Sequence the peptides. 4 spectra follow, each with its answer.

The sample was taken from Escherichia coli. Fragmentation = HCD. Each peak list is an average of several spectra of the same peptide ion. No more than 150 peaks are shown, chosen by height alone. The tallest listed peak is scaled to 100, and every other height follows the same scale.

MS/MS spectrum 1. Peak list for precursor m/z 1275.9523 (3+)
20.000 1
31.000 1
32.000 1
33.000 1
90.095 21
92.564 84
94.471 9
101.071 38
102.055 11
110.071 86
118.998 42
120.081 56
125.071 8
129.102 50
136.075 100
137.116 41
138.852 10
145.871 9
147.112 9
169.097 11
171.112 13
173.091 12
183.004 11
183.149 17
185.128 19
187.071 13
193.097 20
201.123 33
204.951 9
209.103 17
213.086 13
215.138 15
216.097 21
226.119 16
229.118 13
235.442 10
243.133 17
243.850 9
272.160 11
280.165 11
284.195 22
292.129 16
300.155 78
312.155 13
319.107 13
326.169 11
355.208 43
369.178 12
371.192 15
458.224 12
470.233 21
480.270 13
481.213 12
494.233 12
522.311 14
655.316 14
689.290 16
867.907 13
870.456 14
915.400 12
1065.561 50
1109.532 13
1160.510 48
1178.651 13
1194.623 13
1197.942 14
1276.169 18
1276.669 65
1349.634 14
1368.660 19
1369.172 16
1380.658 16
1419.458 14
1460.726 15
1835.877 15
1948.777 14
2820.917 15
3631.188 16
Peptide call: ADLASQCMLGVPSYDRPLVQGDTN(+0.98)DLPVTINADHAK (confidence 0.90)
Modified residues: deamidation on N24
Residues the ladder does not order: A1-D2, Q6-C7, M8-D25, P27-I30, N31-A32, H34-A35
Assigned peaks: y1 147.112; y3 355.208; y4 470.233; y6 655.316; y10 1065.561; y11 1178.651; b2 187.071; b3 300.155; b4 371.192; b5 458.224; b7 689.290; y1-H2O 129.102; y2-NH3 201.123; b9-H2O 915.400; a3 272.160; internal SQC 319.107; internal DLP 326.169; imm(Q) 101.071; imm(H) 110.071; imm(Y) 136.075

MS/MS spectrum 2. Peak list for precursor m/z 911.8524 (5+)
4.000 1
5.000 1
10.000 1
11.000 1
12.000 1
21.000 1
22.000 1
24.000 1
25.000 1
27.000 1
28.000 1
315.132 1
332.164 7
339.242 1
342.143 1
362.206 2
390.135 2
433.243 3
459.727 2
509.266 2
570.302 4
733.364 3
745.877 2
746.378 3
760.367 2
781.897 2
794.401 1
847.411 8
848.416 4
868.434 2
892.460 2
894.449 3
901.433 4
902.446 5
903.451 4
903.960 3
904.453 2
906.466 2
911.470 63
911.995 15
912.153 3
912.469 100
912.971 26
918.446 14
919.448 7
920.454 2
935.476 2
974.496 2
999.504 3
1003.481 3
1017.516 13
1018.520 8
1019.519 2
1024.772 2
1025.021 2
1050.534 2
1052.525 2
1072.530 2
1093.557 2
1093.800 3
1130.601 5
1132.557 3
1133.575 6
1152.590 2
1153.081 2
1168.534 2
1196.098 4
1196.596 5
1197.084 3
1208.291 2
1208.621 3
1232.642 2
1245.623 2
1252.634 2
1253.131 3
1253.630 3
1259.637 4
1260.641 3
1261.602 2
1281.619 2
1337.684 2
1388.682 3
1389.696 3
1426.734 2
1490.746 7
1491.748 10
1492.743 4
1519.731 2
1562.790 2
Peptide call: ANSSTTTAAEPLKMSYVEGLLSSNQKDVLMEEIVANYHANTK (confidence 0.90)
Modified residues: none
Residues the ladder does not order: A1-E18, G19-L20, S22-L29, N40-K42
Assigned peaks: y3 362.206; y4 433.243; y5 570.302; y6 733.364; y7 847.411; y8 918.446; y8²⁺ 459.727; y9 1017.516; y9²⁺ 509.266; y10 1130.601; y11 1259.637; y12 1388.682; y13 1519.731; y13²⁺ 760.367; y21²⁺ 1196.098; y22²⁺ 1252.634; y24²⁺ 1337.684; y9-H2O 999.504; b4-H2O 342.143; internal PLK 339.242; internal MEE 390.135; y7 13C 848.416; y8 13C 919.448; y8 13C2 920.454; y9 13C 1018.520; y9 13C2 1019.519; y21²⁺ 13C 1196.596; y21²⁺ 13C2 1197.084; y22²⁺ 13C 1253.131; y22²⁺ 13C2 1253.630; y11 13C 1260.641; y12 13C 1389.696

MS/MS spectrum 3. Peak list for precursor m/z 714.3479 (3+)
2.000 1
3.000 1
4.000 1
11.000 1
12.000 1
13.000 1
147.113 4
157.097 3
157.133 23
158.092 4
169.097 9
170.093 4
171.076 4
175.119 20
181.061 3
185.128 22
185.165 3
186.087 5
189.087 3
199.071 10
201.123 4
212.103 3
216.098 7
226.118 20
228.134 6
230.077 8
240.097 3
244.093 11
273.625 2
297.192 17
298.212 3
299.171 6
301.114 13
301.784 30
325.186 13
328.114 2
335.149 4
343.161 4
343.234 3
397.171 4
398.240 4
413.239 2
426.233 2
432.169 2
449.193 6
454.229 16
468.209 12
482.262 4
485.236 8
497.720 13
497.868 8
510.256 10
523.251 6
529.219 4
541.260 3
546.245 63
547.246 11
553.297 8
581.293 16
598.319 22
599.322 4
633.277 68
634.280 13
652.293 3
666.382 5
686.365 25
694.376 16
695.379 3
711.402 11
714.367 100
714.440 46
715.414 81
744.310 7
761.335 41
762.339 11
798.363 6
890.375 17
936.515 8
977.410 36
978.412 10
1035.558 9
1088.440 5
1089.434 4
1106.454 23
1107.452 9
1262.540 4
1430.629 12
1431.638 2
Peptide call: ALLDNALPAGVESEQSPNC(+57.02)R (confidence 0.99)
Modified residues: carbamidomethylation on C19
Residues the ladder does not order: A1-L2, N5-A6, P8-A9
Assigned peaks: y1 175.119; y2 335.149; y3 449.193; y4 546.245; y4²⁺ 273.625; y5 633.277; y6 761.335; y7 890.375; y8 977.410; y9 1106.454; y11 1262.540; y13 1430.629; b2 185.128; b3 298.212; b4 413.239; b6 598.319; b7 711.402; b10 936.515; y1-NH3 158.092; y3-NH3 432.169; y4-NH3 529.219; y6-NH3 744.310; y9-H2O 1088.440; b5-NH3 510.256; b6-NH3 581.293; b7-NH3 694.376; a2 157.133; internal GV 157.097; internal PA 169.097; internal NA 186.087; internal PN 212.103; internal QS 216.098; internal PAG 226.118; internal AGV 228.134; internal DN 230.077; internal NAL 299.171; internal DNA 301.114; internal PAGV 325.186; internal LDN 343.161; internal PAGVE 454.229; internal PAGVES 541.260; y4 13C 547.246; b6 13C 599.322; y5 13C 634.280; b7-NH3 13C 695.379; y6 13C 762.339; y8 13C 978.412; y9-H2O 13C 1089.434; y9 13C 1107.452; y13 13C 1431.638

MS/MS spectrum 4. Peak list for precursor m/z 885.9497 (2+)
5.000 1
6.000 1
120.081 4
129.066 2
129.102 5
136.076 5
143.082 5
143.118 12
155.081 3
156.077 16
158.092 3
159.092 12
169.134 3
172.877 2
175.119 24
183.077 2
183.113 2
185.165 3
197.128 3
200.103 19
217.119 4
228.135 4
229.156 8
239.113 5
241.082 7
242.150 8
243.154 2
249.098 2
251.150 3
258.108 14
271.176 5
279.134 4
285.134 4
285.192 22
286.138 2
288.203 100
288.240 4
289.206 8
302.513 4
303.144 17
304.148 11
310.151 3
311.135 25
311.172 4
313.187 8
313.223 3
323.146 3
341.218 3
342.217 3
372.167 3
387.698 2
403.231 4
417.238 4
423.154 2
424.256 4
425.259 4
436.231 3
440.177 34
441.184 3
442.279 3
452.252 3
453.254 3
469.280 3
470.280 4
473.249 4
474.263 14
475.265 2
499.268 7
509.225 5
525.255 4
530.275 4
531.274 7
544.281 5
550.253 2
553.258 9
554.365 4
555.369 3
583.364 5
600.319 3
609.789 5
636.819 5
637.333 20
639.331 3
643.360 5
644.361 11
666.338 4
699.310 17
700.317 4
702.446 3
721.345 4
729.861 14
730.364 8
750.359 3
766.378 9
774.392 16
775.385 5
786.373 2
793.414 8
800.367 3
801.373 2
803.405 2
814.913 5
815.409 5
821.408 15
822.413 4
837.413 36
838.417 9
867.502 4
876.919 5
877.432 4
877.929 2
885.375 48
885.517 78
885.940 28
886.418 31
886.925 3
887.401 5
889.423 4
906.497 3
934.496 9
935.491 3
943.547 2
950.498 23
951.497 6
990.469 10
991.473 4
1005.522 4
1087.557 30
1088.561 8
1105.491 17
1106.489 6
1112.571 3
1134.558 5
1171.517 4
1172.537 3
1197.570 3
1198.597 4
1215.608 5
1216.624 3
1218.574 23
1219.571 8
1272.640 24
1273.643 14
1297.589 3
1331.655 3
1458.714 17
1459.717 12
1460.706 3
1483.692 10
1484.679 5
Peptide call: AAGIWGQHIAEYADLR (confidence 0.99)
Modified residues: none
Residues the ladder does not order: none
Assigned peaks: y1 175.119; y2 288.203; y3 403.231; y4 474.263; y5 637.333; y6 766.378; y7 837.413; y8 950.498; y9 1087.557; y9²⁺ 544.281; y10 1215.608; y11 1272.640; y11²⁺ 636.819; y12 1458.714; y12²⁺ 729.861; y14²⁺ 814.913; b2 143.082; b3 200.103; b4 313.187; b5 499.268; b8 821.408; b9 934.496; b10 1005.522; b11 1134.558; b14 1483.692; y1-NH3 158.092; y2-NH3 271.176; y10-NH3 1198.597; y12-NH3²⁺ 721.345; b7-H2O 666.338; b8-H2O 803.405; a4 285.192; a8 793.414; a9 906.497; precursor-NH3²⁺ 877.432; precursor²⁺ 885.940; internal AG 129.066; internal AGI 242.150; internal HI 251.150; internal GQH 323.146; internal WGQ 372.167; internal GQHI 436.231; internal WGQH 509.225; imm(Y) 136.076; imm(W) 159.092; internal AGI 13C 243.154; y2 13C 289.206; y4 13C 475.265; y12²⁺ 13C 730.364; y14²⁺ 13C 815.409; b8 13C 822.413; y7 13C 838.417; precursor-NH3²⁺ 13C 877.929; b9 13C 935.491; y8 13C 951.497; y9 13C 1088.561; y10 13C 1216.624; y11 13C 1273.643; y12 13C 1459.717; y12 13C2 1460.706; b14 13C 1484.679